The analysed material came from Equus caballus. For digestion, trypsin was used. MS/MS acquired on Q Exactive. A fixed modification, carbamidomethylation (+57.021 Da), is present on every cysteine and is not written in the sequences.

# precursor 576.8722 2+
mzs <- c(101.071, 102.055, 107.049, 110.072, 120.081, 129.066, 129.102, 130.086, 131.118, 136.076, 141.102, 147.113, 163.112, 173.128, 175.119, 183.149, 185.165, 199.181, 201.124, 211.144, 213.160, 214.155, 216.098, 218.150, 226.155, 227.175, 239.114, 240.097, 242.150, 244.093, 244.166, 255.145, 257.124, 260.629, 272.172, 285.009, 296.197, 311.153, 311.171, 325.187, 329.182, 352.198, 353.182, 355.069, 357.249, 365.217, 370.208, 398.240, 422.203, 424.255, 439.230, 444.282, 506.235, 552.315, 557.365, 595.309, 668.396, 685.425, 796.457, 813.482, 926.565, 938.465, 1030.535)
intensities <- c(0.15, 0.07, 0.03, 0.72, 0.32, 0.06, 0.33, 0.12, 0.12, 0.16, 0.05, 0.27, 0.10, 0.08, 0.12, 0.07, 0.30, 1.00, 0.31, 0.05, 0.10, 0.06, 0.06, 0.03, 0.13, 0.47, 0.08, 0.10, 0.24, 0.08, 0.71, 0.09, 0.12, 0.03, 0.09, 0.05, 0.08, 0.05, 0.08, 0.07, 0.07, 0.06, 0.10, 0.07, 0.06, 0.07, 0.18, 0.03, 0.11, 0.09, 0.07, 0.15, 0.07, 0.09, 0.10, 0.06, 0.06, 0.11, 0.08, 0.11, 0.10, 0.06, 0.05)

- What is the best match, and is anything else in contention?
  LLLQQISLPK (almost certain)

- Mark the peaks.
  199.181,a2
244.166,y2
227.175,b2
129.102,y1-H2O
147.113,y1
370.208,int. LQQ
444.282,y4
101.071,immonium Q
226.155,y2-H2O
130.086,y1-NH3
685.425,y6
813.482,y7
557.365,y5
926.565,y8
796.457,y7-NH3
311.171,int. QIS-H2O
329.182,int. QIS
668.396,y6-NH3
357.249,y3
398.240,y7-H2O++

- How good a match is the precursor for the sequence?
  That is an error of +1.8 ppm, since the calculated m/z is 576.8712.

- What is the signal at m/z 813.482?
  m/z 813.482 represents y7, namely the last 7 residues (QQISLPK), charge 1+.